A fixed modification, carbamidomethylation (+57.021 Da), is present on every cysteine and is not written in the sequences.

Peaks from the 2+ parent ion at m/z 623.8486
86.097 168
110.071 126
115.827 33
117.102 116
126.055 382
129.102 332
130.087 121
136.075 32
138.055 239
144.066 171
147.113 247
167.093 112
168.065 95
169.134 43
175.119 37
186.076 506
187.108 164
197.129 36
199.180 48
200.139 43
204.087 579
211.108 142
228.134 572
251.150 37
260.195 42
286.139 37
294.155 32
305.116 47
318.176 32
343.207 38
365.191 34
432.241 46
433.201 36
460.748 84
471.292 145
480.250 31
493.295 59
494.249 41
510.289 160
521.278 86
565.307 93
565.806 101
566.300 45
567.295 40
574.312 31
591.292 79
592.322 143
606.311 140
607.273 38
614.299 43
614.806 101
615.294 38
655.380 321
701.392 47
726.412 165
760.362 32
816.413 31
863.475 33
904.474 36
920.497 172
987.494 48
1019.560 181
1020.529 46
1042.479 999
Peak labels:
mz,ion
147.113,y1+ +K
260.195,y2+ +L
471.292,y4+ +PN
655.380,y6+ +PS
726.412,y7+ +A
863.475,y8+ +H
432.241,y8++
920.497,y9+ +G
460.748,y9++
1019.560,y10+ +V
510.289,y10++
574.312,y11++ +Q
228.134,b2+ +VQ
521.278,b5+ +VGH
592.322,b6+ +A
987.494,b10+
494.249,b10++
129.102,y1-H2O+
130.087,y1-NH3+
565.307,y11-H2O++
565.806,y11-NH3++
211.108,b2-NH3+
200.139,a2+
294.155,internal-VGH
365.191,internal-VGHA
86.097,immonium L/I
110.071,immonium H
Likeliest peptide: VQVGHAPSPNLK (prob. 0.99)
Mods: none
Precursor mass error: -0.3 ppm
Intensity explained: 44%
Bond coverage: 9 of 11
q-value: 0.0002
Organism: Psylliodes chrysocephalus

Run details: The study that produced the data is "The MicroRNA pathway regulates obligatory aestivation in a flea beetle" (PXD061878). The sample comes from Psylliodes chrysocephalus. Experimental condition: material: whole body, adult females (pool of 4). Cleaved with trypsin. The peptide ions were fragmented by HCD; the mass spectrometer was Q Exactive.